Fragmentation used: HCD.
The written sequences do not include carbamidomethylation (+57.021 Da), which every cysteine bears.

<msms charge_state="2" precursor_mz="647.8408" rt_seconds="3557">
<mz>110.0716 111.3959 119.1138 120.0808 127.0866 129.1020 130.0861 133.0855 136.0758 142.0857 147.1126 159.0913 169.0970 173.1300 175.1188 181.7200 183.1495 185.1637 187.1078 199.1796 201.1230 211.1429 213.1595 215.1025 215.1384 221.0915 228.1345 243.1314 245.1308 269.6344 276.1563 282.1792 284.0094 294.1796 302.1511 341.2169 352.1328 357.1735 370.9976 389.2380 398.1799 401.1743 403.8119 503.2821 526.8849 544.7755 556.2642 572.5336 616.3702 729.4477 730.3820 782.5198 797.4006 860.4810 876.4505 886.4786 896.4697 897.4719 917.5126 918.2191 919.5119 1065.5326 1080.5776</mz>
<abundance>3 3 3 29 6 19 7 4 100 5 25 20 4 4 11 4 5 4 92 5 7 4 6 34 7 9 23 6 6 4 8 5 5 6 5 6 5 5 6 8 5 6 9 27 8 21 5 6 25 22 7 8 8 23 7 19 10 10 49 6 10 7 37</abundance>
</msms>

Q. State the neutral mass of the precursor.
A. (m/z − 1.00728) × 2 = 1293.667 Da.

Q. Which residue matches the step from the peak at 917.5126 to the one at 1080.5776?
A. Difference 163.0650, in line with tyrosine (Y) (residue mass 163.0633).

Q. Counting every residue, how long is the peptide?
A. The peptide is 11 residues long.

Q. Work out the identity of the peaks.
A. y1 at 147.1126 | y2 at 276.1563 | y3 at 389.2380 | y4 at 503.2821 | y5 at 616.3702 | y6 at 729.4477 | y7 at 860.4810 | y8 at 917.5126 | y9 at 1080.5776 | b2 at 215.1025 | y1-H2O at 129.1020 | y1-NH3 at 130.0861 | a2 at 187.1078 | int LE-CO at 215.1384 | int YG at 221.0915 | int LN at 228.1345 | int LE at 243.1314 | int ML at 245.1308 | int GML at 302.1511 | int LLN at 341.2169 | int YGM at 352.1328 | Y immonium at 136.0758

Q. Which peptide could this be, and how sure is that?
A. {"DVYGMLLNLEK": "high"}

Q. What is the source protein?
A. Small ribosomal subunit protein uS9m (MRPS9, P82933), residues 164 to 174.

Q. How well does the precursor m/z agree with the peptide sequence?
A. The m/z should be 647.8392 in theory, so the error is +2.4 ppm.

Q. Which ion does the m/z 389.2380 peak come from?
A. m/z 389.2380 is labelled y3, which refers to the last 3 residues (LEK), charge 1+.